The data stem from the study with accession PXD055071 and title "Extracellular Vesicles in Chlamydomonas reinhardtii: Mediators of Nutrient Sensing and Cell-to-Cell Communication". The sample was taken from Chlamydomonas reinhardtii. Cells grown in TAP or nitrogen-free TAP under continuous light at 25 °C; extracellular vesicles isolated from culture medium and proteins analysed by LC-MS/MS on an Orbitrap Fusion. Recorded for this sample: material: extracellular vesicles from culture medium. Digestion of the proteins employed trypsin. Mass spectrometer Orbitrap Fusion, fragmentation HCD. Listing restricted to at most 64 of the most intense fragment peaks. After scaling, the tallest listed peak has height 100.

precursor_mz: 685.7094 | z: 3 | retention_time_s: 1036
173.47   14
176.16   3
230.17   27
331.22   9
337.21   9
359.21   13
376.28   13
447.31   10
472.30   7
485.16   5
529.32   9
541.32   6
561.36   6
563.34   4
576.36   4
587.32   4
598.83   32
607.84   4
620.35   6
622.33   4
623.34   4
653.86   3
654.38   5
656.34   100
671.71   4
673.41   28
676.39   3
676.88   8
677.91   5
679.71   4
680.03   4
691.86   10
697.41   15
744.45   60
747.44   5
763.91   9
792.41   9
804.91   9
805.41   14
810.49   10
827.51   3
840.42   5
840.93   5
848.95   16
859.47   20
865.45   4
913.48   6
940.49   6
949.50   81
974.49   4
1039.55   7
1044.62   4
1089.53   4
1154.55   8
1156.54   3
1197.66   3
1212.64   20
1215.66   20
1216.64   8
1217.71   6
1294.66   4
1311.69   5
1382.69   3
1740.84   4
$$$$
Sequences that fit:
1. [+229.1629]-ELGPAIRDDDAPEAK[+229.1629] (prob. 0.99)
Modified residues: a TMT 6/10/11-plex tag on the N-terminus and a TMT 6/10/11-plex tag on K15
Elemental formula: C83[13C]8H149N21[15N]2O30
Calculated mass: 2054.1050 Da
Precursor mass error: +0.7 ppm
Cleavages seen: 13 of 14
Annotated peaks: {"y1": 376.28, "y2": 447.31, "y3": 576.36, "y4": 673.41, "y4 2+": 337.21, "y5": 744.45, "y6": 859.47, "y7": 974.49, "y8": 1089.53, "y12 2+": 763.91, "y13 2+": 792.41, "y14 2+": 848.95, "b1": 359.21, "b2": 472.30, "b3": 529.32, "b5": 697.41, "b6": 810.49, "b8 2+": 541.32, "b9 2+": 598.83, "b10": 1311.69, "b10 2+": 656.34, "b11 2+": 691.86, "b13 2+": 804.91, "b14 2+": 840.42, "b10-NH3": 1294.66, "a1": 331.22, "parent-H2O 3+": 679.71, "parent-NH3 3+": 680.03, "tag ion": 230.17, "b13 2+ isotope": 805.41}